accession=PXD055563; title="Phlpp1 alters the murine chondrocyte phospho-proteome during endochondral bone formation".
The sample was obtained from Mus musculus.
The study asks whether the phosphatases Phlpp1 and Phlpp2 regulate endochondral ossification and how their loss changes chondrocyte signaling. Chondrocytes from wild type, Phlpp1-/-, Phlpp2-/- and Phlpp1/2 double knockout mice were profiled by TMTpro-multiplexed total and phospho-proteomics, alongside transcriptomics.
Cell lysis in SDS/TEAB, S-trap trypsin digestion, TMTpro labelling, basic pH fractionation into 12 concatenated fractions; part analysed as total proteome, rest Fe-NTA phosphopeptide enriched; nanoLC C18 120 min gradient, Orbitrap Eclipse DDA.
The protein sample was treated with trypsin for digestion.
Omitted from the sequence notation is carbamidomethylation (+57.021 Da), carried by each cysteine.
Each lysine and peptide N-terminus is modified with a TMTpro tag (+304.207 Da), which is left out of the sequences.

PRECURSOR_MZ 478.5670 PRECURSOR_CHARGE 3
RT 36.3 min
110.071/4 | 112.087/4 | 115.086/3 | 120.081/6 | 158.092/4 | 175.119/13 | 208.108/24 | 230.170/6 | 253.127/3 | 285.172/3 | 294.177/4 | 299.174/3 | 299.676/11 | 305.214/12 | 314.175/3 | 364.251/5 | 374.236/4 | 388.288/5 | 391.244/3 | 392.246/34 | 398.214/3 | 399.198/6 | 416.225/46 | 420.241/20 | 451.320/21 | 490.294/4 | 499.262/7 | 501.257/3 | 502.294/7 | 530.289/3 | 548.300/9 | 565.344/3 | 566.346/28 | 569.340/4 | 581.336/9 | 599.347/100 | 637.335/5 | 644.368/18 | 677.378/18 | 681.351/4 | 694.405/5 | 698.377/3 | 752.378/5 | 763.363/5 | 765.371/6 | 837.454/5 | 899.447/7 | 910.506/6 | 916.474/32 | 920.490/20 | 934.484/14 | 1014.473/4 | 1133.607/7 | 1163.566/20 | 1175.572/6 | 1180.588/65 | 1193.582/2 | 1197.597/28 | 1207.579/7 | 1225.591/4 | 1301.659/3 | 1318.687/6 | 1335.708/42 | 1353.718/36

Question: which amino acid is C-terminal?
Arginine (R).

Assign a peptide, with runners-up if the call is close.
DFNRT(+79.97)PGSR (99%)

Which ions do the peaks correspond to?
- 112.087: R-NH3 immonium
- 120.081: F immonium
- 158.092: y1-NH3
- 175.119: y1
- 305.214: intact tag
- 392.246: a1
- 398.214: y4-H2O
- 399.198: y4-NH3
- 416.225: y4
- 420.241: b1
- 499.262: y5-H3PO4
- 681.351: b3
- 837.454: b4
- 916.474: y8-H3PO4
- 920.490: b5-H3PO4

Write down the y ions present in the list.
y1 and y4.

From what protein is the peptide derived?
Pumilio homolog 2 (Pum2, Q80U58), residues 170 to 178.

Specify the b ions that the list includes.
b1, b3 and b4.

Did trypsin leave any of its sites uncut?
missed=1; after R4.